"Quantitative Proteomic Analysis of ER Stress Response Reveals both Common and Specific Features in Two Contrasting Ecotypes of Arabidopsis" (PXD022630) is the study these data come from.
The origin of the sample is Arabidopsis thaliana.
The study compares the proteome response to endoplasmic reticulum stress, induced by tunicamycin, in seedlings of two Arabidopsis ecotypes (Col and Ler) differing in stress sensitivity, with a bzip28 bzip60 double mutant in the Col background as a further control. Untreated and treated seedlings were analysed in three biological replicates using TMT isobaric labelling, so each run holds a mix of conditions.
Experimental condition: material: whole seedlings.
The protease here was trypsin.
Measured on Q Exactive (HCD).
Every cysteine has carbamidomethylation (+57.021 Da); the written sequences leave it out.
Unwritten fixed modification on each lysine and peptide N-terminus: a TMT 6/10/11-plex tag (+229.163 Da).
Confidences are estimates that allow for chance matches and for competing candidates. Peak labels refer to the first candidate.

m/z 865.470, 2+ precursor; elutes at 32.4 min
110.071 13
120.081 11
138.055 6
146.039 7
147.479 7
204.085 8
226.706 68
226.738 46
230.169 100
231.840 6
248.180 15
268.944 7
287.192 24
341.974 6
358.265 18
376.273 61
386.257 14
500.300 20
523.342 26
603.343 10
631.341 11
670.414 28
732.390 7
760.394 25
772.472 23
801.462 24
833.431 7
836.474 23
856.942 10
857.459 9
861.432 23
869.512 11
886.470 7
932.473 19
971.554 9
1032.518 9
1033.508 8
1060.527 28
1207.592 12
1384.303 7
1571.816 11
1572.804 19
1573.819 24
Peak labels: y1 376.273 | y2 523.342 | y3 670.414 | y5 869.512 | b1 287.192 | b2 386.257 | b3 500.300 | b4 631.341 | b5 760.394 | b6 861.432 | b7 932.473 | b8 1060.527 | b9 1207.592 | a2 358.265 | a4 603.343 | a5 732.390 | a6 833.431 | a8 1032.518 | precursor-NH3(2+) 856.942 | imm. F 120.081 | intact tag 230.169 | a8 iso1 1033.508
Shortlist:
1. GVNMETAQFFK - confident
Mods: only the fixed ones
Elemental formula: C73[13C]8H126N16[15N]2O21S
Calculated mass: 1728.9275 Da
Explained intensity: 58%
Bond coverage: 10 of 10
Order taken from the database: none